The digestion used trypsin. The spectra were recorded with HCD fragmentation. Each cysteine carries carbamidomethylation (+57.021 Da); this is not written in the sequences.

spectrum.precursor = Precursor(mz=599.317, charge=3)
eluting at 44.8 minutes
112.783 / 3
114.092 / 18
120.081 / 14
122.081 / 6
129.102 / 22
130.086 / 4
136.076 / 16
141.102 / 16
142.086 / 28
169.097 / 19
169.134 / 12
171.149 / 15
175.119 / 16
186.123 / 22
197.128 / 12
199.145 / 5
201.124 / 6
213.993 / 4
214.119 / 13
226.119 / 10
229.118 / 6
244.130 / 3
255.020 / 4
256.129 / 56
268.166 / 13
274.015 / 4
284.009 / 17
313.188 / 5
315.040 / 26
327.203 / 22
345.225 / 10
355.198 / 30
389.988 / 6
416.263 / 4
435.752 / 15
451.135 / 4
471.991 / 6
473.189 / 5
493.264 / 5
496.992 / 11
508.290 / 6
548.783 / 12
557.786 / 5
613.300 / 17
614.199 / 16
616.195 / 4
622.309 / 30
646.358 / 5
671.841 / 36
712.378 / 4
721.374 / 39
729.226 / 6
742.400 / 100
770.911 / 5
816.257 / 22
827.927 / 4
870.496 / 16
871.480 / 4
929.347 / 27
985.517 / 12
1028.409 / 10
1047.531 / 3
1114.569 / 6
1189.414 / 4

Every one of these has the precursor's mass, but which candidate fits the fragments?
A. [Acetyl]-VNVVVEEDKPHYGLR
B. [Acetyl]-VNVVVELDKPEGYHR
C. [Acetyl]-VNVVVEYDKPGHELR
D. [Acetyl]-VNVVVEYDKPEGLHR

A; [Acetyl]-VNVVVEEDKPHYGLR. b and y ions matched to peaks: 18 for A, 11 for B, 11 for C and 11 for D.

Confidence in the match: confident
Assignments: 114.092 a1 | 136.076 Y immonium | 142.086 b1 | 171.149 int VV-CO | 175.119 y1 | 186.123 int NV-CO | 199.145 int VV | 201.124 int VE-CO | 214.119 int NV | 229.118 int VE | 244.130 int DK | 256.129 b2 | 313.188 int NVV | 327.203 a3 | 345.225 y3 | 355.198 b3 | 435.752 y7^2 | 473.189 int VEED | 493.264 y8^2 | 508.290 y4 | 548.783 y9-H2O^2 | 557.786 y9^2 | 613.300 y10-H2O^2 | 622.309 y10^2 | 671.841 y11^2 | 721.374 y12^2 | 742.400 y6 | 770.911 y13^2 | 827.927 y14^2 | 870.496 y7 | 985.517 y8 | 1114.569 y9